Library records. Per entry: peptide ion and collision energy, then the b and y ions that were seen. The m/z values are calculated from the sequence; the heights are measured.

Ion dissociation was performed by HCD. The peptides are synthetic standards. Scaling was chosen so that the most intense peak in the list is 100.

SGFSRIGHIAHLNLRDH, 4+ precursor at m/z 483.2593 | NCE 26
145.061	20 = b(2)
156.077	11 = y(1)
268.135	2 = b(5)++
270.648	1 = y(4)++
271.104	1 = y(2)
292.129	3 = b(3)
324.677	1 = b(6)++
327.670	2 = y(5)++
353.188	1 = b(7)++
363.537	4 = y(9)+++
384.212	17 = y(6)++
388.540	4 = b(11)+++
409.223	8 = y(10)+++
421.717	20 = b(8)++
426.235	1 = b(12)+++
427.205	3 = y(3)
428.230	1 = y(11)+++
452.741	15 = y(7)++
464.249	10 = b(13)+++
478.259	8 = b(9)++
488.260	28 = y(8)++
501.944	2 = b(14)+++
513.778	5 = b(10)++
517.959	4 = y(13)+++
535.262	4 = b(5)
540.289	8 = y(4)
544.802	24 = y(9)++
546.969	58 = y(14)+++
553.978	1 = b(15)+++
582.307	20 = b(11)++
592.320	18 = b(16)+++
595.992	100 = y(15)+++
613.331	7 = y(10)++
614.999	93 = y(16)+++
641.842	5 = y(11)++
648.346	1 = b(6)
654.332	15 = y(5)
695.871	2 = b(13)++
698.384	2 = y(12)++
705.368	6 = b(7)
767.416	8 = y(6)
842.427	6 = b(8)
904.475	2 = y(7)
955.511	1 = b(9)
975.512	1 = y(8)
1026.548	3 = b(10)

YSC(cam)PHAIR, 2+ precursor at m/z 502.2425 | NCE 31
175.119	10 = y(1)
248.653	19 = y(4)++
251.103	6 = b(2)
288.203	5 = y(2)
297.180	21 = y(5)++
359.240	13 = y(3)
377.195	19 = y(6)++
411.133	3 = b(3)
420.711	14 = y(7)++
496.299	15 = y(4)
593.352	100 = y(5)
645.245	1 = b(5)
716.282	1 = b(6)
753.382	21 = y(6)
829.366	1 = b(7)
840.414	20 = y(7)

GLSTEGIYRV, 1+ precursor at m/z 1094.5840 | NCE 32
274.187	8 = y(2)
437.251	7 = y(3)
488.235	12 = b(5)
545.257	16 = b(6)
607.356	100 = y(5)
658.341	9 = b(7)
977.505	31 = b(9)

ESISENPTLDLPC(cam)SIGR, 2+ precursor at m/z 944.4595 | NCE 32
175.119	3 = y(1)
217.082	16 = b(2)
232.140	13 = y(2)
330.166	6 = b(3)
345.224	4 = y(3)
417.198	4 = b(4)
432.257	5 = y(4)
546.241	2 = b(5)
592.287	4 = y(5)
614.821	9 = y(11)++
660.284	4 = b(6)
671.843	2 = y(12)++
689.340	70 = y(6)
757.336	1 = b(7)
802.424	52 = y(7)
858.384	1 = b(8)
917.451	39 = y(8)
971.468	1 = b(9)
1030.535	15 = y(9)
1086.495	1 = b(10)
1131.583	12 = y(10)
1199.579	1 = b(11)
1228.635	100 = y(11)
1342.678	26 = y(12)
1471.721	6 = y(13)
1558.753	8 = y(14)

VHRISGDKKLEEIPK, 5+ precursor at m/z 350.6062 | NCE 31
122.586	9 = y(2)++
147.113	54 = y(1)
197.121	6 = b(3)++
237.135	12 = b(2)
244.166	100 = y(2)
253.664	2 = b(4)++
297.180	3 = b(5)++
341.202	2 = b(9)+++
357.250	3 = y(3)
378.896	1 = b(10)+++
383.204	12 = b(7)++
393.236	8 = b(3)
421.910	6 = b(11)+++
447.251	6 = b(8)++
464.925	12 = b(12)+++
506.320	2 = b(4)
511.299	4 = b(9)++
567.841	3 = b(10)++
593.352	3 = b(5)
615.335	2 = y(5)
632.362	4 = b(11)++
650.373	1 = b(6)
696.883	1 = b(12)++
765.400	11 = b(7)
893.495	4 = b(8)

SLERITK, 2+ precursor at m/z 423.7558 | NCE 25
147.113	45 = y(1)
201.123	26 = b(2)
248.160	14 = y(2)
323.698	4 = y(5)++
380.240	15 = y(6)++
486.267	16 = b(4)
517.346	14 = y(4)
599.351	18 = b(5)
646.388	100 = y(5)
700.399	53 = b(6)
759.472	4 = y(6)

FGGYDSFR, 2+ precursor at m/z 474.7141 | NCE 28
175.119	5 = y(1)
205.097	36 = b(2)
262.119	15 = b(3)
322.187	2 = y(2)
344.158	2 = y(5)++
372.669	1 = y(6)++
401.180	1 = y(7)++
409.219	16 = y(3)
425.182	2 = b(4)
524.246	33 = y(4)
540.209	2 = b(5)
687.310	14 = y(5)
744.331	62 = y(6)
801.353	100 = y(7)

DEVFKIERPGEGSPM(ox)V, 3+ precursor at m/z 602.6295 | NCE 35
118.086	26 = y(1)
245.077	93 = b(2)
265.122	10 = y(2)
344.145	46 = b(3)
362.174	12 = y(3)
491.214	8 = b(4)
509.272	5 = b(8)++
650.830	5 = b(11)++
679.341	19 = b(12)++
722.857	100 = b(13)++
732.393	5 = b(6)
771.383	3 = b(14)++
844.901	2 = b(15)++
861.435	2 = b(7)
1017.536	3 = b(8)

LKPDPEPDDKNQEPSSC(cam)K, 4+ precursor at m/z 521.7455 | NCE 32
147.113	6 = y(1)
227.637	5 = b(4)++
242.186	21 = b(2)
276.163	9 = b(5)++
289.634	16 = y(5)++
307.143	10 = y(2)
339.239	4 = b(3)
340.684	12 = b(6)++
394.175	9 = y(3)
454.266	19 = b(4)
468.874	28 = y(12)+++
481.208	14 = y(4)
504.238	2 = b(9)++
551.319	6 = b(5)
568.285	2 = b(10)++
578.260	91 = y(5)
596.767	18 = y(10)++
654.280	14 = y(11)++
680.361	15 = b(6)
702.807	100 = y(12)++
707.303	8 = y(6)
815.854	6 = y(14)++
835.361	2 = y(7)
949.404	11 = y(8)
1077.499	2 = y(9)
1192.526	2 = y(10)

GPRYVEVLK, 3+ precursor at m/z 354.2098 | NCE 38
147.113	100 = y(1)
155.081	8 = b(2)
156.095	4 = b(3)++
244.658	26 = y(4)++
260.197	62 = y(2)
311.183	92 = b(3)
359.265	10 = y(3)
401.216	1 = b(7)++
474.246	27 = b(4)
488.308	17 = y(4)
573.314	9 = b(5)
587.376	1 = y(5)
702.357	11 = b(6)

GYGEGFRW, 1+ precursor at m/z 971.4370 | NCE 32
205.097	24 = y(1)
221.092	14 = b(2)
278.114	14 = b(3)
361.198	16 = y(2)
565.288	100 = y(4)
767.347	58 = b(7)

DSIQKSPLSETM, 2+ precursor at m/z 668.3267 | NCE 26
150.058	34 = y(1)
203.066	9 = b(2)
251.106	100 = y(2)
316.150	13 = b(3)
378.698	3 = b(7)++
380.149	6 = y(3)
435.240	2 = b(8)++
444.209	17 = b(4)
467.181	9 = y(4)
478.756	6 = b(9)++
510.755	1 = y(9)++
543.277	14 = b(10)++
567.297	10 = y(10)++
572.304	10 = b(5)
580.265	2 = y(5)
593.801	27 = b(11)++
659.336	74 = b(6)
677.317	20 = y(6)
756.389	3 = b(7)
764.349	13 = y(7)
869.473	36 = b(8)
892.444	27 = y(8)
956.505	17 = b(9)
1020.503	22 = y(9)
1085.547	38 = b(10)
1186.595	8 = b(11)